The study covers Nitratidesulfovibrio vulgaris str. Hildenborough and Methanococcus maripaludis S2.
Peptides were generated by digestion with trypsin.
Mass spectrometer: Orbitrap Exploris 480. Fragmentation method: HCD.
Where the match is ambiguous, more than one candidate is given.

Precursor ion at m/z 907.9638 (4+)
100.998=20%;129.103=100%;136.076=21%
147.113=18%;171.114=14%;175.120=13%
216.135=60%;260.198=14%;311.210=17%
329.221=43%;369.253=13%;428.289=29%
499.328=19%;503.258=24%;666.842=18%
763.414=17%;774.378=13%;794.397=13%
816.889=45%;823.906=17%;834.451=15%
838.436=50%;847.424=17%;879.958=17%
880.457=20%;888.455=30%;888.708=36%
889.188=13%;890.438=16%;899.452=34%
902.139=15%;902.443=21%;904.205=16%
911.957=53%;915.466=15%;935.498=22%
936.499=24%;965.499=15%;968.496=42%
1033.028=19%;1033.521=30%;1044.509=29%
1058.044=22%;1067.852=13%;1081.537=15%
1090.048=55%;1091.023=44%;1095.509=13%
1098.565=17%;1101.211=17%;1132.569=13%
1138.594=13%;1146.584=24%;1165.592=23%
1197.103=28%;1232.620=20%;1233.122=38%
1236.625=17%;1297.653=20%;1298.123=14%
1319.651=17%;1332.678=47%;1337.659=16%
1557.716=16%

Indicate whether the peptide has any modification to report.
Yes, list oxidation on M18.

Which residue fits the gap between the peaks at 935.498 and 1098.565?
The spacing comes out at 163.067. That corresponds to tyrosine (Y), residue mass 163.063.

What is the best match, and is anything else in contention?
SKIVATSYDAEATLNELM[+15.9949]GTGKPHYTAFISGPSR (99%)

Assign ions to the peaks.
175.120 y1; 503.258 y5; 763.414 y7; 834.451 y8; 935.498 y9; 1098.565 y10; 1332.678 y12; 666.842 y12(2+); 838.436 y16(2+); 911.957 y17(2+); 968.496 y18(2+); 1033.028 y19(2+); 1090.048 y20(2+); 1146.584 y21(2+); 1197.103 y22(2+); 1232.620 y23(2+); 1067.852 y30(3+); 216.135 b2; 329.221 b3; 428.289 b4; 499.328 b5; 965.499 b9; 1165.592 b11; 1236.625 b12; 1337.659 b13; 847.424 b16(2+); 1081.537 y10-17; 879.958 y17-64(2+); 936.499 y18-64(2+); 1058.044 y20-64(2+); 311.210 b3-18; 1319.651 b13-18; 171.114 int. VA; 136.076 immonium Y; 880.457 y17-64(2+) 13C; 1033.521 y19(2+) 13C; 1233.122 y23(2+) 13C

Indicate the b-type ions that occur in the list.
b2, b3, b4, b5, b9, b11, b12, b13 and b16.

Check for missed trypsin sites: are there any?
1 skipped, after K2.